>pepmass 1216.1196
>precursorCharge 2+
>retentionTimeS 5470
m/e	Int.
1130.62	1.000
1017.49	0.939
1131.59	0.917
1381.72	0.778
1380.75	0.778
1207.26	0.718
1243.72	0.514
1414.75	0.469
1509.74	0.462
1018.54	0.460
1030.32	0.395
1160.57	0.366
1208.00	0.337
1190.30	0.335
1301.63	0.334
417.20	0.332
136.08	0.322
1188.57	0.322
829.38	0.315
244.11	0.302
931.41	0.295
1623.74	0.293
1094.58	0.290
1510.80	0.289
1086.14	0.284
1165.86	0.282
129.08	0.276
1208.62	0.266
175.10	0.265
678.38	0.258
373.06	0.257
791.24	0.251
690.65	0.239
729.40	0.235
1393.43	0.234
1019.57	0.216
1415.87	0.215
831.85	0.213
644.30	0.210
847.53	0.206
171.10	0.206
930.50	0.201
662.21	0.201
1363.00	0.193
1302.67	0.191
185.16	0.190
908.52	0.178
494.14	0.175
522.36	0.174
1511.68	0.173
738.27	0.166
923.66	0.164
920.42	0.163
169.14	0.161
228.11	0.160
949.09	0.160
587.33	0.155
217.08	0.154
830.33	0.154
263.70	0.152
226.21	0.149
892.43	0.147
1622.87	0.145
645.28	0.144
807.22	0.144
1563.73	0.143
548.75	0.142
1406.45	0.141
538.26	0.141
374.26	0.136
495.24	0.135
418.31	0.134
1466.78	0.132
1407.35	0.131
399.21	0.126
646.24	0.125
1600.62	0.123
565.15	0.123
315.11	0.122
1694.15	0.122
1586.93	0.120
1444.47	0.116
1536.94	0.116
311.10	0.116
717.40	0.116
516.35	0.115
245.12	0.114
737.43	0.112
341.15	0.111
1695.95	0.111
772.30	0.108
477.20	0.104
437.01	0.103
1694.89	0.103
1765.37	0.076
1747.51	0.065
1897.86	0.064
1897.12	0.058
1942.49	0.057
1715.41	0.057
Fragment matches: y1 +R = 175.10; y3 +LE = 417.20; y4 +V = 516.35; y5 +A = 587.33; y6 +G = 644.30; y7 +Q = 772.30; y8 +G = 829.38; y9 +T = 930.50; y10 +S = 1017.49; y11 +L = 1130.62; y12 +L = 1243.72; y13 +H = 1380.75; y14 +E = 1509.74; y15 +L = 1622.87; y16++ +A = 847.53; y19++ +YSD = 1030.32; b2 +LM = 245.12; b3 +Q = 373.06; b6 +YSD = 738.27; b10 = 1188.57; b11 +L = 1301.63; b12 +L = 1414.75; y3-H2O = 399.21; b18-H2O = 1897.86; a2 = 217.08; a10 = 1160.57; precursor-H2O++ = 1207.26; precursor-NH3++ = 1208.00; imm(Y) = 136.08; y8 isotope = 830.33; y10 isotope = 1018.54; b11 isotope = 1302.67; y13 isotope = 1381.72; b12 isotope = 1415.87; y14 isotope = 1510.80
Assignment: LMQYSDALEHLLSTGQGAVLER (confident, 99%)
Modifications: none; Chemical formula: C105H171N29O35S; Theoretical neutral mass: 2430.2213 Da; Cleavages seen: 17 of 21; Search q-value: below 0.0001; Order not shown by the fragments: L1-M2, Y4-D6, L20-E21

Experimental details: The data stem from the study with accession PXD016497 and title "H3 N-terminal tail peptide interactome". Sample: Xenopus laevis. Sample details: material: egg extract; extract: biotinylated H3.3 N-terminal tail peptide pull-down, streptavidin beads. Peptides were generated by digestion with trypsin. Recorded with HCD fragmentation (instrument: Orbitrap Fusion). Fragment masses are of low resolution, good to about 0.5 m/z.